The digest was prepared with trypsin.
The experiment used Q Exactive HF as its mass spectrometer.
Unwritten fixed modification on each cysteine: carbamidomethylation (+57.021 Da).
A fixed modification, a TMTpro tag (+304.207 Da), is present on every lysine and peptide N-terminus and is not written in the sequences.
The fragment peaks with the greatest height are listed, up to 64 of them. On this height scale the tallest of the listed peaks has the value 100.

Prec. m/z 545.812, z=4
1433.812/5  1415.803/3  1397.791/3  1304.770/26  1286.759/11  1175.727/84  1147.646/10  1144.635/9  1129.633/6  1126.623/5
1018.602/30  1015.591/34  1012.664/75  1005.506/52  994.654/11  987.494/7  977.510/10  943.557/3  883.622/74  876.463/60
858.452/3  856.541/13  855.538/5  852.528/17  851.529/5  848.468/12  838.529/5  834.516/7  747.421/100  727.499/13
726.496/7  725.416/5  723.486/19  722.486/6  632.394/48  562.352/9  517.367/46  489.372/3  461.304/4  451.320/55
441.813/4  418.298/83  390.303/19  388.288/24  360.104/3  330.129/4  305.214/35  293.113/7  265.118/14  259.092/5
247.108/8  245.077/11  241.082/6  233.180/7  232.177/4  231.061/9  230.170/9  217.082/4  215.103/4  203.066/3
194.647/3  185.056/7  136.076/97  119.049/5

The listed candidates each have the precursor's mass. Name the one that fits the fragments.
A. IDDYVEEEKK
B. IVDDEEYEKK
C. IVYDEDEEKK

B fits best. b and y ions matched in the spectrum: 4 for A, 12 for B and 5 for C.

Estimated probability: 99%
Marked peaks:
| m/z | ion |
|---|---|
| 136.076 | imm. Y |
| 203.066 | internal DD-CO |
| 215.103 | internal VD |
| 217.082 | internal DE-CO |
| 231.061 | internal DD |
| 241.082 | internal EE-H2O |
| 245.077 | internal DE |
| 259.092 | internal EE |
| 265.118 | internal EY-CO |
| 293.113 | internal EY |
| 305.214 | tag ion |
| 330.129 | internal VDD |
| 360.104 | internal DDE |
| 390.303 | a1 |
| 418.298 | b1 |
| 451.320 | y1 |
| 489.372 | a2 |
| 517.367 | b2 |
| 562.352 | internal EK |
| 632.394 | b3 |
| 725.416 | internal YEK |
| 747.421 | b4 |
| 848.468 | a5 |
| 858.452 | b5-H2O |
| 876.463 | b5 |
| 883.622 | y2 |
| 977.510 | a6 |
| 987.494 | b6-H2O |
| 994.654 | y3-H2O |
| 1005.506 | b6 |
| 1012.664 | y3 |
| 1175.727 | y4 |
| 1286.759 | y5-H2O |
| 1304.770 | y5 |
| 1415.803 | y6-H2O |
| 1433.812 | y6 |